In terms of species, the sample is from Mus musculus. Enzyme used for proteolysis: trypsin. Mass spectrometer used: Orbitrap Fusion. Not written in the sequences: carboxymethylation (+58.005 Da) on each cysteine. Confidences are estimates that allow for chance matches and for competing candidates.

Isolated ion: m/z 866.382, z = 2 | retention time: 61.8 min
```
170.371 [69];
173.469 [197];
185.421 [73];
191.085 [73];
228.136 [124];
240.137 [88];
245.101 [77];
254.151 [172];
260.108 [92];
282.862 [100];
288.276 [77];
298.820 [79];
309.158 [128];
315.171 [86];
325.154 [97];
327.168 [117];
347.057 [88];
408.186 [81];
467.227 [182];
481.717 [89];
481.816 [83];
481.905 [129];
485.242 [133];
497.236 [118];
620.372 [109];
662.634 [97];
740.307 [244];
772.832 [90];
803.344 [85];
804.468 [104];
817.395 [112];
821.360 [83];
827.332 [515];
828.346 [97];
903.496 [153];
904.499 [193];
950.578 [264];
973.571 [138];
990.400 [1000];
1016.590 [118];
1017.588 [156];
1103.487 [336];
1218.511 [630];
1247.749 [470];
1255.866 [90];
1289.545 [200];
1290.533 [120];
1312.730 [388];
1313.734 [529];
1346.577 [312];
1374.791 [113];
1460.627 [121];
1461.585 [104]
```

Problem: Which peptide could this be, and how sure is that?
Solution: ASLNGADIYSGCCTLK (prob. 0.99)

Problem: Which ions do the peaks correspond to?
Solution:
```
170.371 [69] [none];
173.469 [197] [none];
185.421 [73] [none];
191.085 [73] [none];
228.136 [124] [none];
240.137 [88] [none];
245.101 [77] [none];
254.151 [172] [b3-H2O];
260.108 [92] [none];
282.862 [100] [none];
288.276 [77] [none];
298.820 [79] [none];
309.158 [128] [none];
315.171 [86] [int SLN];
325.154 [97] [none];
327.168 [117] [none];
347.057 [88] [none];
408.186 [81] [none];
467.227 [182] [none];
481.717 [89] [none];
481.816 [83] [none];
481.905 [129] [none];
485.242 [133] [none];
497.236 [118] [b6-NH3];
620.372 [109] [none];
662.634 [97] [none];
740.307 [244] [y6];
772.832 [90] [none];
803.344 [85] [none];
804.468 [104] [none];
817.395 [112] [none];
821.360 [83] [none];
827.332 [515] [y7];
828.346 [97] [none];
903.496 [153] [none];
904.499 [193] [none];
950.578 [264] [none];
973.571 [138] [none];
990.400 [1000] [y8];
1016.590 [118] [none];
1017.588 [156] [none];
1103.487 [336] [y9];
1218.511 [630] [y10];
1247.749 [470] [none];
1255.866 [90] [none];
1289.545 [200] [y11];
1290.533 [120] [none];
1312.730 [388] [none];
1313.734 [529] [none];
1346.577 [312] [y12];
1374.791 [113] [none];
1460.627 [121] [y13];
1461.585 [104] [none]
```

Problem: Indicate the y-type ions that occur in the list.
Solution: y6, y7, y8, y9, y10, y11, y12 and y13.

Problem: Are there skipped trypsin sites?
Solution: None present.

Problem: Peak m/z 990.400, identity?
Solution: mz=990.400; ion=y8; description=the last 8 residues (YSGCCTLK), charge 1+

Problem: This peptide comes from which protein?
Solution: Heterogeneous nuclear ribonucleoprotein L (Hnrnpl, Q8R081), residues 246 to 261.